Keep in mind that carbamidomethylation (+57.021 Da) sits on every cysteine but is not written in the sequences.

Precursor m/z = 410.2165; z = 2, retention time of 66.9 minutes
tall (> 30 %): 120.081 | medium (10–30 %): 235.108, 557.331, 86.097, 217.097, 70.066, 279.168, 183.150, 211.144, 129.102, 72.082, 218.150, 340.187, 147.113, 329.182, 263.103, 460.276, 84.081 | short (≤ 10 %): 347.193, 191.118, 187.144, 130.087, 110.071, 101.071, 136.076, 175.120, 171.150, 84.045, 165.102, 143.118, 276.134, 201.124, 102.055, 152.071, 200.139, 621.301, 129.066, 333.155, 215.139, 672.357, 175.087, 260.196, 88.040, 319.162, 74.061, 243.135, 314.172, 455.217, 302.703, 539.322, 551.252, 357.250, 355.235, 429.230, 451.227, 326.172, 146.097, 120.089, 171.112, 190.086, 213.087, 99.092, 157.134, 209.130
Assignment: FDPLEAK, 99%
Modifications: none
Molecular formula: C38H58N8O12
Error: +1.3 ppm
Intensity explained: 76%
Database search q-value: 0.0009
Protein match: TAil-Anchored Protein (taap-1, Q21525)
Residues: 28-34
Species: Caenorhabditis elegans
Order not fixed by the main ion series: none
Assignments: y1 (147.113), y2 (218.150), y3 (347.193), y4 (460.276), y5 (557.331), y5(2+) (279.168), y6 (672.357), b2 (263.103), y1-H2O (129.102), y1-NH3 (130.087), y2-H2O (200.139), y2-NH3 (201.124), y3-H2O (329.182), y5-H2O (539.322), a2 (235.108), PL-CO internal (183.150), PL internal (211.144), DP internal (213.087), LE-CO internal (215.139), LE internal (243.135), LEA internal (314.172), DPL internal (326.172), PLE internal (340.187), DPLE internal (455.217), immonium P (70.066), immonium E-H2O (84.045), immonium K-NH3 (84.081), immonium L/I (86.097), immonium D (88.040), immonium E (102.055), immonium F (120.081)

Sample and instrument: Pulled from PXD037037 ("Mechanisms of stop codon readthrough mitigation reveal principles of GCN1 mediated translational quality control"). The study covers Caenorhabditis elegans and Homo sapiens. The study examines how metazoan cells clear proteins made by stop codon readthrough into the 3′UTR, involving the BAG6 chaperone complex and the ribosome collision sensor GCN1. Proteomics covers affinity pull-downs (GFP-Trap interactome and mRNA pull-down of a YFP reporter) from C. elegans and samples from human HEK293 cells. Digested with trypsin. For these measurements the instrument was Q Exactive HF and fragmentation was done by HCD.